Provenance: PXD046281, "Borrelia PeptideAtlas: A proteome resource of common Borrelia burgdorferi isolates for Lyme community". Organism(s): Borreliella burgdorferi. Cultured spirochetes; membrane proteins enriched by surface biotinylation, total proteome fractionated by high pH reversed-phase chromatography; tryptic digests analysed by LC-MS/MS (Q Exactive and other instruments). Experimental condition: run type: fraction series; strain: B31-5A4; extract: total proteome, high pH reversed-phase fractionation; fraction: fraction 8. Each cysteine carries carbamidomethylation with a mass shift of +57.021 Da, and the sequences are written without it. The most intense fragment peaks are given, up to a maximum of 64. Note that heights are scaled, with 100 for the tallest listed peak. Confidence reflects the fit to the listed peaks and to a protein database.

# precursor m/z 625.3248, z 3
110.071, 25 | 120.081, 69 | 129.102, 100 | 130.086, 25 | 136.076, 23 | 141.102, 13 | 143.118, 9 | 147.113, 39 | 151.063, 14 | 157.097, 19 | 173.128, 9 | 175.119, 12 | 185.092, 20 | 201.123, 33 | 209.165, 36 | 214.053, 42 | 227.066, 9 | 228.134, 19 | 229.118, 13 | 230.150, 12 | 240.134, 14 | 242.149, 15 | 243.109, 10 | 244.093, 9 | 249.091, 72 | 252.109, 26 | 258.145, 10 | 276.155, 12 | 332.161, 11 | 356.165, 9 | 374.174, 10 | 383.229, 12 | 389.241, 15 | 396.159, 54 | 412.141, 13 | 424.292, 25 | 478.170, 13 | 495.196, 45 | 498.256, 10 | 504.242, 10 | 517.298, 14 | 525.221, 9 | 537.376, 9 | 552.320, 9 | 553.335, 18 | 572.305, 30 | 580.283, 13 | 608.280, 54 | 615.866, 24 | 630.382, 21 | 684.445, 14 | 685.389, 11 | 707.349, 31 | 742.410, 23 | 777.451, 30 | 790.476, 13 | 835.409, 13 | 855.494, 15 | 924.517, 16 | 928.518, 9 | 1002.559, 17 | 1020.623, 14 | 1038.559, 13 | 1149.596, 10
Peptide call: NHQDIVQNFFLQLEK picked at isotope +1 (confidence 90%)
Mods: none; Molecular formula: C85H129N23O25; Explained intensity: 43%
Fragment ions: y1 at 147.113 | y2 at 276.155 | y3 at 389.241 | y4 at 517.298 | y5 at 630.382 | y6 at 777.451 | y7 at 924.517 | y8 at 1038.559 | b2 at 252.109 | b4 at 495.196 | b5 at 608.280 | b6 at 707.349 | b7 at 835.409 | y1-H2O at 129.102 | y1-NH3 at 130.086 | y2-H2O at 258.145 | y9-NH3 at 1149.596 | b4-NH3 at 478.170 | a5 at 580.283 | immonium H at 110.071 | immonium F at 120.081